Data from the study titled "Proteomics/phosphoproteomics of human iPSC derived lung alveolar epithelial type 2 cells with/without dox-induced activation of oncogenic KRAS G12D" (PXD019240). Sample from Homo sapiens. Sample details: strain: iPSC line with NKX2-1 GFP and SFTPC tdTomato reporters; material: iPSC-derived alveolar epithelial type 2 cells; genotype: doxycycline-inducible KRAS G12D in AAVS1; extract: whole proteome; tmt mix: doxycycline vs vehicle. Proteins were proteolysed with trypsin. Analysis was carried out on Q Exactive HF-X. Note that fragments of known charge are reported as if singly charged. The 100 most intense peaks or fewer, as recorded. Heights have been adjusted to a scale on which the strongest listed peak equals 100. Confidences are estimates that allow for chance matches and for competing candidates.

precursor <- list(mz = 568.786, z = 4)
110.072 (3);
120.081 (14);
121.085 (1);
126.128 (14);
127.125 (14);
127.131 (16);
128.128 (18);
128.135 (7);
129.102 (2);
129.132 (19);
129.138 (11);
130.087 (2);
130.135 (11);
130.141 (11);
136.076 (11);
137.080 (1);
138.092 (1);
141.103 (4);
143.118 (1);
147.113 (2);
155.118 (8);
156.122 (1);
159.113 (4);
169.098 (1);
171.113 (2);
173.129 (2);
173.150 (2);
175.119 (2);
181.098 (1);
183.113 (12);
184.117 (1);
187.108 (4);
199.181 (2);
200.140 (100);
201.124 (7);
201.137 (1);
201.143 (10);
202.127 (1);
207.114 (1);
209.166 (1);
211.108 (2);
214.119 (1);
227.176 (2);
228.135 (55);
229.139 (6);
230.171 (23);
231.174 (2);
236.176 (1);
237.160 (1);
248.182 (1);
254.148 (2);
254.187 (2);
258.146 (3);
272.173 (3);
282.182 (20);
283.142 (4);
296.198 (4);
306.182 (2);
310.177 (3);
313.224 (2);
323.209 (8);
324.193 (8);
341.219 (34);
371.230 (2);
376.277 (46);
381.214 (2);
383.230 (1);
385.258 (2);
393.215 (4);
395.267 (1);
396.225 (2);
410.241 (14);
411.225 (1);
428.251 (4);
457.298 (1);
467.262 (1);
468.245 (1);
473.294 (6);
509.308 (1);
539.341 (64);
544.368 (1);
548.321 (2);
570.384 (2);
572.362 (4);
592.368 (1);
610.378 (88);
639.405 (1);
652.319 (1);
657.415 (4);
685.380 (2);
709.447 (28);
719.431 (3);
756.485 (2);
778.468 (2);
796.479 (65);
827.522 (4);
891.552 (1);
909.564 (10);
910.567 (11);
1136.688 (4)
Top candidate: K(tmt)DVFFYQADDEHYIPR
How sure: moderate, 80%
Other possibilities: (tmt)-KDVFFYQADDEHYIPR - very weak, 10%
The fragments leave the site open.
Precursor neutral mass: 2271.115 Da
Fragment assignments for the first candidate: 110.072 -> imm. H | 120.081 -> imm. F | 121.085 -> imm. F 13C | 126.128 -> tag reporter | 127.125 -> tag reporter | 127.131 -> tag reporter | 128.128 -> tag reporter | 128.135 -> tag reporter | 129.132 -> tag reporter | 129.138 -> tag reporter | 130.135 -> tag reporter | 130.141 -> tag reporter | 136.076 -> imm. Y | 137.080 -> imm. Y 13C | 175.119 -> y1 | 230.171 -> whole tag | 231.174 -> whole tag 13C | 272.173 -> y2 | 385.258 -> y3 | 473.294 -> b2 | 544.368 -> a3 | 548.321 -> y4 | 572.362 -> b3 | 685.380 -> y5 | 719.431 -> b4